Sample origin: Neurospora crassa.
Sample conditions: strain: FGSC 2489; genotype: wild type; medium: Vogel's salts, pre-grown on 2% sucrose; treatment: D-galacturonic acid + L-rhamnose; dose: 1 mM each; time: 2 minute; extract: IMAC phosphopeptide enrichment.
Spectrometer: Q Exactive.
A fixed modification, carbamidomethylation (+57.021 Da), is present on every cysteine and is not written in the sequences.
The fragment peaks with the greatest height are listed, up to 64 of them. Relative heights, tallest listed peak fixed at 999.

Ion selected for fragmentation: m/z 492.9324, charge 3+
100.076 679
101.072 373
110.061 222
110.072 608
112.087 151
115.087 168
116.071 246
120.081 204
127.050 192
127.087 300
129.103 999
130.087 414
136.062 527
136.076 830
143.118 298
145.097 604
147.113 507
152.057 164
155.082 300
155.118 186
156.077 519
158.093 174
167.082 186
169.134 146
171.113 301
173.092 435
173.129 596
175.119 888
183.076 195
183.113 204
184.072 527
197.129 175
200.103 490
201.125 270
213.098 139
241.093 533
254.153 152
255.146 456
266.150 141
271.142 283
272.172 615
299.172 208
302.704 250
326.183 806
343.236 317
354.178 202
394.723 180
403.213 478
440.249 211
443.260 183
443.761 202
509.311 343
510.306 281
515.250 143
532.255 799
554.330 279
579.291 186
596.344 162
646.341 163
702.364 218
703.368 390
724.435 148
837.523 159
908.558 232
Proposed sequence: ATVAQALKSPS(ph)PVK (60%); or ATVAQALKS(ph)PSPVK (35%)
Annotation (first sequence):
  147.113 y1+
  343.236 y3+
  703.368 y13++
  173.092 b2+
  129.103 y1-H2O+
  130.087 y1-NH3+
  509.311 y5-H3PO4+
  596.344 y6-H3PO4+
  724.435 y7-H3PO4+
  837.523 y8-H3PO4+
  908.558 y9-H3PO4+
  554.330 y11-H3PO4++
  155.082 b2-H2O+
  254.153 b3-H2O+
  145.097 a2+
  271.142 AQA internal
  299.172 VAQ internal
  101.072 imm Q